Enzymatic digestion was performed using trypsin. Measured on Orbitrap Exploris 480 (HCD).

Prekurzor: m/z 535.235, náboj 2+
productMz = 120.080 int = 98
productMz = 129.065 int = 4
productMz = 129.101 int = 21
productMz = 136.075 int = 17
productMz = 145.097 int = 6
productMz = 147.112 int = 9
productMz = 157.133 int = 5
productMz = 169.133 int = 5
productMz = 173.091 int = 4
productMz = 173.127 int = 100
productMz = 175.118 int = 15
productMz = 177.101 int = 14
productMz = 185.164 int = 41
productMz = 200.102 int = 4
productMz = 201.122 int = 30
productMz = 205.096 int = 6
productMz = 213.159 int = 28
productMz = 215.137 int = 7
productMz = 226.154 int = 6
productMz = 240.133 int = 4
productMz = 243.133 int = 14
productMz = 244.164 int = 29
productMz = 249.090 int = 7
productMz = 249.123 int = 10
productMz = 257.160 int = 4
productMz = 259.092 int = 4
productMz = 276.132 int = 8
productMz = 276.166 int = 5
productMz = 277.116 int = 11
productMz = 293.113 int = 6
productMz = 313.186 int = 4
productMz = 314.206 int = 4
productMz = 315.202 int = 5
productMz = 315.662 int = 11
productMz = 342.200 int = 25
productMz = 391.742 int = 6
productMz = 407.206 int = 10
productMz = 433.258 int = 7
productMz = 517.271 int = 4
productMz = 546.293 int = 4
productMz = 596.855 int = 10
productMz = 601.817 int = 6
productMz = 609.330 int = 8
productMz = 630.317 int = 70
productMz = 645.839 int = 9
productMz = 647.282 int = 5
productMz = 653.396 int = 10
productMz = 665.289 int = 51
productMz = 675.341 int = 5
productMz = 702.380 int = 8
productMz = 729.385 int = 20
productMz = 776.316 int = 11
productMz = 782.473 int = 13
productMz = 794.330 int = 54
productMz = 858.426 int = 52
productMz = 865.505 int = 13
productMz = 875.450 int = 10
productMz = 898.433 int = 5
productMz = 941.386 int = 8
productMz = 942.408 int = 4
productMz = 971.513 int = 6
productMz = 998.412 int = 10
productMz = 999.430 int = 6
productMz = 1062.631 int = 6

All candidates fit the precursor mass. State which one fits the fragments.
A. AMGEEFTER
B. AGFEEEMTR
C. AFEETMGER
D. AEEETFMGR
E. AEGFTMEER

Choose B, AGFEEEMTR.

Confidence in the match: very strong, 99%
Annotation: {"175.118": "y1", "276.166": "y2", "407.206": "y3", "665.289": "y5", "794.330": "y6", "941.386": "y7", "998.412": "y8", "129.065": "b2", "276.132": "b3", "647.282": "y5-18", "776.316": "y6-18", "120.080": "immonium F"}